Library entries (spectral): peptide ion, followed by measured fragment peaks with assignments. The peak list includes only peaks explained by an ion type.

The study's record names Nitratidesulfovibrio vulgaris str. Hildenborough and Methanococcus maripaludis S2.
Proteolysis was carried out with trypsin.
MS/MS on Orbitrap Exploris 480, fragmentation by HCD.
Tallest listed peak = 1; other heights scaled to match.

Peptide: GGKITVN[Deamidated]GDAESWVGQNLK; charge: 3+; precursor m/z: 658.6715
102.055:0.13 immonium E
129.102:0.37 y1-H2O
147.113:0.11 y1
159.092:0.54 immonium W
186.088:0.08 int. GQ
246.124:0.08 int. SW-CO
274.119:0.11 int. SW
288.084:0.09 int. N[Deamidated]GD
300.131:0.08 int. GQN
356.232:0.09 b4
374.241:0.12 y3
457.282:0.07 b5
538.337:0.08 b6-H2O
556.347:0.15 b6
559.322:1.00 y5
843.424:0.15 b9
844.464:0.31 y7
914.463:0.11 b10
931.503:0.32 y8
1043.508:0.11 b11
1112.528:0.10 b12-H2O
1130.534:0.10 b12
1131.542:0.10 b12 isotope
Posterior probability: 0.95